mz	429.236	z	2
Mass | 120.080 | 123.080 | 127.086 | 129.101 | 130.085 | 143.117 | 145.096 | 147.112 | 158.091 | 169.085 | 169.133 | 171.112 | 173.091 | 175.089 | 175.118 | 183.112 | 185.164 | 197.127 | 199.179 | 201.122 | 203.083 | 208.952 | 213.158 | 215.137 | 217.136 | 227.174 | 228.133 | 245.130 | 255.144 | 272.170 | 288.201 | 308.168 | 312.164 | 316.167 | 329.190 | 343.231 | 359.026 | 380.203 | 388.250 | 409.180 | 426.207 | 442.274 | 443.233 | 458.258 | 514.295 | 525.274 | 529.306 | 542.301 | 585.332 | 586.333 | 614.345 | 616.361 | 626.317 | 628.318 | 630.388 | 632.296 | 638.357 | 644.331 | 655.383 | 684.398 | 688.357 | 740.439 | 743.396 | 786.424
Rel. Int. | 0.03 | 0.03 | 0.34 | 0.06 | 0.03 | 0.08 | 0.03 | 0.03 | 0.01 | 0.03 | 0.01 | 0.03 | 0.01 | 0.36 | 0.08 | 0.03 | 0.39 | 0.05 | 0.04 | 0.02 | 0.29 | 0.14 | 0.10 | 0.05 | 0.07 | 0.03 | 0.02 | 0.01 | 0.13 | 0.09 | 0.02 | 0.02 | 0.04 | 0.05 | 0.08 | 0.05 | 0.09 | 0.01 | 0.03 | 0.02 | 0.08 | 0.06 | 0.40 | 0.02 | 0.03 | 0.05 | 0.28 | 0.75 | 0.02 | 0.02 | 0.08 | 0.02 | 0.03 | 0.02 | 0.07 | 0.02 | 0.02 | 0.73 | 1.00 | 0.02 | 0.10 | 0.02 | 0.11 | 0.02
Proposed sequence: AMIVNGPR
Estimated confidence: 99%
PTMs: none | Observed mass: 856.457 Da
Peak annotations:
m/z 158.091: y1-NH3
m/z 175.089: a2
m/z 175.118: y1
m/z 185.164: internal IV-CO
m/z 203.083: b2
m/z 213.158: internal IV
m/z 217.136: internal MI-CO
m/z 245.130: internal MI
m/z 255.144: y2-NH3
m/z 272.170: y2
m/z 312.164: y3-NH3
m/z 316.167: b3
m/z 329.190: y3
m/z 426.207: y4-NH3
m/z 443.233: y4
m/z 525.274: y5-NH3
m/z 542.301: y5
m/z 638.357: y6-NH3
m/z 655.383: y6
m/z 786.424: y7

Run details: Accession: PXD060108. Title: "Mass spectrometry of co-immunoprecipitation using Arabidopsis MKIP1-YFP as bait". Source species: Arabidopsis thaliana. Sample conditions: strain: Col-0; extract: anti-YFP co-immunoprecipitate. Peptides were generated by digestion with trypsin. Acquired on Q Exactive. Where isotope peaks gave a fragment's charge, it was converted to its singly charged m/z.